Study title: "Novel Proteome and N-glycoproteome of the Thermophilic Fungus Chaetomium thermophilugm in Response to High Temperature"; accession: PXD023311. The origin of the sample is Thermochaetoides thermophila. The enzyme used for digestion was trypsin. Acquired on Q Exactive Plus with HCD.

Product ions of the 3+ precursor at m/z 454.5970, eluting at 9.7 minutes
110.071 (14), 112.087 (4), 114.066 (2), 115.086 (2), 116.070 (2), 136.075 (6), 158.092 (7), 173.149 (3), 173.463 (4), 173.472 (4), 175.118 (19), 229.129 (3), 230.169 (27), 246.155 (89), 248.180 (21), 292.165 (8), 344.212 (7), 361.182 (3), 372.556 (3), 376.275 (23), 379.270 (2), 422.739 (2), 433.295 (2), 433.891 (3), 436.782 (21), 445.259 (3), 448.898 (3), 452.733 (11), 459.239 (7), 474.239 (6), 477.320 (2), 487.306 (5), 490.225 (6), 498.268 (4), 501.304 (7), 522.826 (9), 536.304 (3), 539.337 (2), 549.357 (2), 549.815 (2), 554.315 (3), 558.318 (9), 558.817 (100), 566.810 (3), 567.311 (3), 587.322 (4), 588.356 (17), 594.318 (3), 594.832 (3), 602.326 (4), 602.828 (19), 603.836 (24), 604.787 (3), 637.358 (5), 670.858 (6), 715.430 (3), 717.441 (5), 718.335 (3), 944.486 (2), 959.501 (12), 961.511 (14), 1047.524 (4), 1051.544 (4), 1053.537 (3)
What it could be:
1. (tmt)-GK(tmt)LDEDAR | 99%
Modifications: a TMT 6/10/11-plex tag on the N-terminus and a TMT 6/10/11-plex tag on K2
Chemical formula: C52[13C]8H102N14[15N]2O19
Theoretical neutral mass: 1360.7716 Da
Mass error: -1.8 ppm
Protein's organism: Chaetomium thermophilum
Stretches of unproven order: G1-K2
Assignments: 558.817 (b6²⁺), 246.155 (y2), 230.169 (cleaved tag), 436.782 (b4²⁺), 175.118 (y1), 501.304 (b5²⁺), 158.092 (y1-NH3), 490.225 (y4), 112.087 (imm R-NH3), 229.129 (y2-NH3), 361.182 (y3), 718.335 (y6), 549.815 (b6-H2O²⁺), 379.270 (b3²⁺)